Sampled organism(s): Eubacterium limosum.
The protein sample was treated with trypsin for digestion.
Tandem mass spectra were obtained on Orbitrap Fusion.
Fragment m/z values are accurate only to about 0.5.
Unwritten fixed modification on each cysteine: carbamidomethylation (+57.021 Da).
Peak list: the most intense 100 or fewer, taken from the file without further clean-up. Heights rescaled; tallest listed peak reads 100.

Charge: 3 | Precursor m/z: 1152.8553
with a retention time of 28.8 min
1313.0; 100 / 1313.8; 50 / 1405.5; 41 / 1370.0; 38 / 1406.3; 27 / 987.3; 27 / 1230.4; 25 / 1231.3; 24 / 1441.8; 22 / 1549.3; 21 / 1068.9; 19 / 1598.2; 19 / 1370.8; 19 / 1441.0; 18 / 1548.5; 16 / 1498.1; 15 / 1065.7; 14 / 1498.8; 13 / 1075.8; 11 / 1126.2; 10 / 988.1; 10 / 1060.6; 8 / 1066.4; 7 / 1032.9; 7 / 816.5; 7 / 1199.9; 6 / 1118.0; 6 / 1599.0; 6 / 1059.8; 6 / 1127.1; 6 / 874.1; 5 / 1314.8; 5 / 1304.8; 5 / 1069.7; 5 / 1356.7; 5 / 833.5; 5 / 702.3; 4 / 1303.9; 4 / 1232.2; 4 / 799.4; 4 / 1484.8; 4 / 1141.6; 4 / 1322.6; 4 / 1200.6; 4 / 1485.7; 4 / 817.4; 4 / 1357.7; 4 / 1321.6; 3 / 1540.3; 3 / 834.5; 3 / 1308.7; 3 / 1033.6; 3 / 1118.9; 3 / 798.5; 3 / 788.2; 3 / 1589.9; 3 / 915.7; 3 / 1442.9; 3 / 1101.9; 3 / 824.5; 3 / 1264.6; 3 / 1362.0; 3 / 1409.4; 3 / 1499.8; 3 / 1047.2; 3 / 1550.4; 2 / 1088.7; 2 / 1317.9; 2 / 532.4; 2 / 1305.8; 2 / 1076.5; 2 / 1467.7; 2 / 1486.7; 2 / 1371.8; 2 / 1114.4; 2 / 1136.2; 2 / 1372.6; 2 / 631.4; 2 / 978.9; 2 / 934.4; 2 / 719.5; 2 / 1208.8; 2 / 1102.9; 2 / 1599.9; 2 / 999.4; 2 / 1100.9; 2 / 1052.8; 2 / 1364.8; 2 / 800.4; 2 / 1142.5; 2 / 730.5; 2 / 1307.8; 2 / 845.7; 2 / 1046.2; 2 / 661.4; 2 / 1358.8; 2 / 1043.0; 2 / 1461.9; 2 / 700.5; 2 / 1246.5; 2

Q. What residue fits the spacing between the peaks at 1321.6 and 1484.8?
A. The peaks are 163.2 apart, matching tyrosine (Y) with residue mass 163.1.

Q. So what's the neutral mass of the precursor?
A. Neutral mass = 3 × (m/z − 1.00728) = 3455.544 Da.

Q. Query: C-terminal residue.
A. Lysine (K).

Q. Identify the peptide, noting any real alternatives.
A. YVVTNAANPEFDYPEGDDNKETYYEGTGGIK - almost certain, 99%

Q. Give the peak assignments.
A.
532.4: y6
702.3: b7-NH3
719.5: b7
824.5: y8
833.5: b8
874.1: y16++
987.3: y18++ or y9
1065.7: y29+++
1068.9: y19++
1126.2: y20++
1313.0: y23++
1321.6: b12
1370.0: y24++
1405.5: y25++
1441.0: y26++
1441.8: y13-H2O
1442.9: y13-H2O isotope
1484.8: b13
1485.7: b13 isotope
1498.1: y27++
1548.5: y28++

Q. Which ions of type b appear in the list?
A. b7, b8, b12 and b13.

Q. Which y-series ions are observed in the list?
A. y6, y8, y16, y19, y20, y23, y24, y25, y26, y27, y28 and y29.

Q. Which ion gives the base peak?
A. Ion: y23++. m/z: 1313.0. Corresponds to the last 23 residues (PEFDYPEGDDNKETYYEGTGGIK), charge 2+.